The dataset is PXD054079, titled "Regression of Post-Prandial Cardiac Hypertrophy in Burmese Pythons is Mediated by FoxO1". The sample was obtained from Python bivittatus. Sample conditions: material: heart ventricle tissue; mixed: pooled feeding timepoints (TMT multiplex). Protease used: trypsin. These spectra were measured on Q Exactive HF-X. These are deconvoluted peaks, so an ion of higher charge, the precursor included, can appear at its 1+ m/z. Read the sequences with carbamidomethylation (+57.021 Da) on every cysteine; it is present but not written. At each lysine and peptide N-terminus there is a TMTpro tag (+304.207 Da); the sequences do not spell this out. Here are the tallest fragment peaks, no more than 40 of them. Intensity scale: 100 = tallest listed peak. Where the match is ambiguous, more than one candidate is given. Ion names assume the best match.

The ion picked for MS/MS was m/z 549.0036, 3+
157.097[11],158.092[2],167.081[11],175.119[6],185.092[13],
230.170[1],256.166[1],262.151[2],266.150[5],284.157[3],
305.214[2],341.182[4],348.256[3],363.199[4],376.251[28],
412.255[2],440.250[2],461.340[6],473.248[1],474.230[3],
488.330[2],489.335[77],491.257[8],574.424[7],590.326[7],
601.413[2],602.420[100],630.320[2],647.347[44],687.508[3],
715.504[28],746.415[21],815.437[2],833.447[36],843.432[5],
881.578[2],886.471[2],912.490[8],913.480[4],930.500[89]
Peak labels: y1 +R (175.119); y2 +S (262.151); y3 +T (363.199); y4 +Q (491.257); y5 +V (590.326); y6 +G (647.347); y7 +V (746.415); y8 +S (833.447); y9 +P (930.500); b1 +A (376.251); b2 +I (489.335); b3 +I (602.420); b4 +I (715.504); y1-NH3 (158.092); y4-H2O (473.248); y4-NH3 (474.230); y6-NH3 (630.320); y8-H2O (815.437); y9-H2O (912.490); y9-NH3 (913.480); b6-H2O (881.578); a1 (348.256); a2 (461.340); a3 (574.424); a4 (687.508); int(VG) (157.097); int(PS-H2O) (167.081); int(PS) (185.092); int(VGV) (256.166); int(PSVG) (341.182); int(PSVGV) (440.250); intact tag (305.214)
Candidates:
1. AIIIPSVGVQTSR [very strong, 99%]
Monoisotopic mass: 1643.9895 Da
Error: -0.3 ppm
Share of listed intensity explained: 96%
Backbone bonds with an ion: 12 of 12
Protein: Fibrinogen alpha chain (FGA, A0A9F3QUU7)
Location: 288-300
Protein's organism: Python bivittatus
Observed mass: 1643.989 Da
Stretches of unproven order: none